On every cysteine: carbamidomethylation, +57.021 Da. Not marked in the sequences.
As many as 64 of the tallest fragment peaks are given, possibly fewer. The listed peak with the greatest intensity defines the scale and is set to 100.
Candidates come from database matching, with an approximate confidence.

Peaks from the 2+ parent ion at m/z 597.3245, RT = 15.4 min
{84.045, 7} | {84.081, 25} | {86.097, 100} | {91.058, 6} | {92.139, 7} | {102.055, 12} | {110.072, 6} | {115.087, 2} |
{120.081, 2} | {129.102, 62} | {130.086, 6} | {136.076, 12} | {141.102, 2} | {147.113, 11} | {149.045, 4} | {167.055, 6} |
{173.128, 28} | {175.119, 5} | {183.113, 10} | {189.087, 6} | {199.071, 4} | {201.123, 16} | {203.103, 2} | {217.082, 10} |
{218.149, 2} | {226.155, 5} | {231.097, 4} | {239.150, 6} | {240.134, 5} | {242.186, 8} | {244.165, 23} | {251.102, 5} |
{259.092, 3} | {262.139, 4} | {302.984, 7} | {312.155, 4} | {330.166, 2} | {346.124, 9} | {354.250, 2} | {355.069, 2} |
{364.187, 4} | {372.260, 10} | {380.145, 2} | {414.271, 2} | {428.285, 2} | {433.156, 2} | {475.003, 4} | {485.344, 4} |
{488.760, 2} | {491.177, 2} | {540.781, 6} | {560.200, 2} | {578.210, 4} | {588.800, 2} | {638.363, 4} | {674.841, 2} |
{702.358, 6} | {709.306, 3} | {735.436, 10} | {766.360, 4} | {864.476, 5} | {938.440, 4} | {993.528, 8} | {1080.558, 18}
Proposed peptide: ISEESYLKPK (99%)
Chemical formula: C54H88N12O18 | Precursor error: +0.4 ppm | Share of listed intensity explained: 81% | Bond coverage: 8 of 9 | Protein match: Glucose-1-phosphate cytidylyltransferase (rfbF, C7G9D9) | Location: 14-23 | Taxon: Roseburia intestinalis | Residues the ladder does not order: S5-Y6
Ion assignments:
{84.045, 7} (Imm-E-18) | {84.081, 25} (Imm-K-17) | {86.097, 100} (Imm-L/I) | {91.058, 6} (unknown) | {92.139, 7} (unknown) | {102.055, 12} (Imm-E) | {110.072, 6} (unknown) | {115.087, 2} (unknown) |
{120.081, 2} (unknown) | {129.102, 62} (y1-18) | {130.086, 6} (y1-17) | {136.076, 12} (Imm-Y) | {141.102, 2} (unknown) | {147.113, 11} (y1) | {149.045, 4} (unknown) | {167.055, 6} (unknown) |
{173.128, 28} (a2) | {175.119, 5} (unknown) | {183.113, 10} (b2-18) | {189.087, 6} (internal-SE-28) | {199.071, 4} (internal-SE-18) | {201.123, 16} (b2) | {203.103, 2} (unknown) | {217.082, 10} (internal-SE) |
{218.149, 2} (unknown) | {226.155, 5} (y2-18) | {231.097, 4} (internal-EE-28) | {239.150, 6} (unknown) | {240.134, 5} (unknown) | {242.186, 8} (internal-LK) | {244.165, 23} (y2) | {251.102, 5} (internal-SY) |
{259.092, 3} (internal-EE) | {262.139, 4} (unknown) | {302.984, 7} (unknown) | {312.155, 4} (b3-18) | {330.166, 2} (b3) | {346.124, 9} (internal-SEE) | {354.250, 2} (y3-18) | {355.069, 2} (unknown) |
{364.187, 4} (internal-SYL) | {372.260, 10} (y3) | {380.145, 2} (internal-ESY) | {414.271, 2} (unknown) | {428.285, 2} (unknown) | {433.156, 2} (internal-SEES) | {475.003, 4} (unknown) | {485.344, 4} (y4) |
{488.760, 2} (unknown) | {491.177, 2} (unknown) | {540.781, 6} (y9^2) | {560.200, 2} (unknown) | {578.210, 4} (unknown) | {588.800, 2} (unknown) | {638.363, 4} (unknown) | {674.841, 2} (unknown) |
{702.358, 6} (unknown) | {709.306, 3} (b6) | {735.436, 10} (y6) | {766.360, 4} (unknown) | {864.476, 5} (y7) | {938.440, 4} (unknown) | {993.528, 8} (y8) | {1080.558, 18} (y9)

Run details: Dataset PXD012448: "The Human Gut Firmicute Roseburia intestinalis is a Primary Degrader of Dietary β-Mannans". This one is from Roseburia intestinalis L1-82. The study asks how the gut Firmicute Roseburia intestinalis degrades dietary β-mannans. Cultures grown on YCFA with glucose or acetylated galactoglucomannan (AcGGM) as sole carbon source were compared by label-free proteomics of gel-fractionated proteins. Experimental condition: strain: L1-82; genome: PRJNA30005; medium: YCFA with 0.5% acetylated galactoglucomannan; time: mid-exponential phase. Enzyme used for proteolysis: trypsin. How were the spectra acquired? On Q Exactive, using HCD.